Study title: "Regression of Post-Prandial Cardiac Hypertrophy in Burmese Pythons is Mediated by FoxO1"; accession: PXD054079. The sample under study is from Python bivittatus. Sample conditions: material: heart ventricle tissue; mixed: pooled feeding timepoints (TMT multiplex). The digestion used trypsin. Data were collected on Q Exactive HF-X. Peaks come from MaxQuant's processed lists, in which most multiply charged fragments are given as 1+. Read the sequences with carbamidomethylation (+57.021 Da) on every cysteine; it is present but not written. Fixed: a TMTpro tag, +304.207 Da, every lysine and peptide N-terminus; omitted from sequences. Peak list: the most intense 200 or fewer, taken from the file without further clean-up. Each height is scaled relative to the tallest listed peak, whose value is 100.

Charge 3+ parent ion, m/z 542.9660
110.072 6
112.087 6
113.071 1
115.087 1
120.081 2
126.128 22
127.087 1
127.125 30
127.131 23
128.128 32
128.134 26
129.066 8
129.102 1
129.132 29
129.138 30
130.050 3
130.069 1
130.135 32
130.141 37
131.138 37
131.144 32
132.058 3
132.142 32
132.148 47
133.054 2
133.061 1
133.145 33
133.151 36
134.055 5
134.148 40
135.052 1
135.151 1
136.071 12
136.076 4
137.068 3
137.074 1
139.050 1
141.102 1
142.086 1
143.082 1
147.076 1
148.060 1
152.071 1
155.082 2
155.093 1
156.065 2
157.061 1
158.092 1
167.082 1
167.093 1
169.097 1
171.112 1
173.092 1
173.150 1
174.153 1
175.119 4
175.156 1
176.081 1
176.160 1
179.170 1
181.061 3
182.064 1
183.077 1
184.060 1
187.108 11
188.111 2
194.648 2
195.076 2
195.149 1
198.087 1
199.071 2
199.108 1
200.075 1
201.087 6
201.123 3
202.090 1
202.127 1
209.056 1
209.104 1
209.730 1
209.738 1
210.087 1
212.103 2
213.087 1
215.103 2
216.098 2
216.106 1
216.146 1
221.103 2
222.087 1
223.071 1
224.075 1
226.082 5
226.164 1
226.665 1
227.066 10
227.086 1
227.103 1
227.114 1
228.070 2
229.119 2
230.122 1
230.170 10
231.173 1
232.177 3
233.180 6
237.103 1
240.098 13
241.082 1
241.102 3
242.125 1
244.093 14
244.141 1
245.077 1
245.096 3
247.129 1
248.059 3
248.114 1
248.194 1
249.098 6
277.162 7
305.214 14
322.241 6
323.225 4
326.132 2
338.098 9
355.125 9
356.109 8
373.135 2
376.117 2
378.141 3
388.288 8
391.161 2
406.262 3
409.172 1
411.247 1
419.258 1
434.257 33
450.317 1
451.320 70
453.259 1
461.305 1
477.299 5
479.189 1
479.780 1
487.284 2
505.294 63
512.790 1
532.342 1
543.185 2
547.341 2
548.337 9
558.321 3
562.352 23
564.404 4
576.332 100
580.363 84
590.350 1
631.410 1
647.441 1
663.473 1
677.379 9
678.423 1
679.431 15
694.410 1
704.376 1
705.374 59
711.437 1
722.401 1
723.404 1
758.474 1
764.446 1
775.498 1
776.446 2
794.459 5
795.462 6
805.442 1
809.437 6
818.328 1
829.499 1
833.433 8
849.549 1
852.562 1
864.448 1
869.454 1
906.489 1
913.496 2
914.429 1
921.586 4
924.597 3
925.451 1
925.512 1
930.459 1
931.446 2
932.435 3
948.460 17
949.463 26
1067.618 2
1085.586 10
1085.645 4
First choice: EAAEQDVEK
Estimated probability: 99%
PTMs: only the fixed ones
Error: +0.3 ppm
Matched intensity: 77%
Bonds covered: 8 of 8
Protein match: 60S ribosomal protein L13 (RPL13, A0A9F2R1H1)
Protein's organism: Python bivittatus
Neutral mass: 1625.876 Da
Explained peaks:
b3+ 576.332
y2+ 580.363
y1+ 451.320
b2+ 505.294
b4+ 705.374
tag reporter 132.148
tag reporter 134.148
tag reporter 131.138
tag reporter 130.141
tag reporter 133.151
b1+ 434.257
tag reporter 133.145
tag reporter 131.144
tag reporter 128.128
tag reporter 130.135
tag reporter 132.142
tag reporter 127.125
tag reporter 129.138
tag reporter 129.132
tag reporter 128.134
tag reporter 127.131
y2-H2O+ 562.352
tag reporter 126.128
b6+ 948.460
y3+ 679.431
int. QD 244.093
tag ion 305.214
int. DV-CO 187.108
int. EQD-H2O 355.125
a3+ 548.337
a4+ 677.379
b5+ 833.433
int. AE 201.087
y4+ 794.459
a2+ 477.299
a1+ 406.262
int. VE-CO 201.123
int. QD 13C 245.096
b3-H2O+ 558.321
int. EQD 373.135
y4-H2O+ 776.446
int. DV 215.103
int. QD-CO 216.098
int. VE 229.119
int. DV-CO 13C 188.111
b2-H2O+ 487.284
int. AA 143.082
int. AE-CO 173.092
a5+ 805.442
int. AE 13C 202.090
int. AA-CO 115.087
y1++ 226.164
tag reporter 135.151
int. VE-CO 13C 202.127
int. AE-H2O 183.077
int. DV 13C 216.106
y1++ 13C 226.665
int. VE 13C 230.122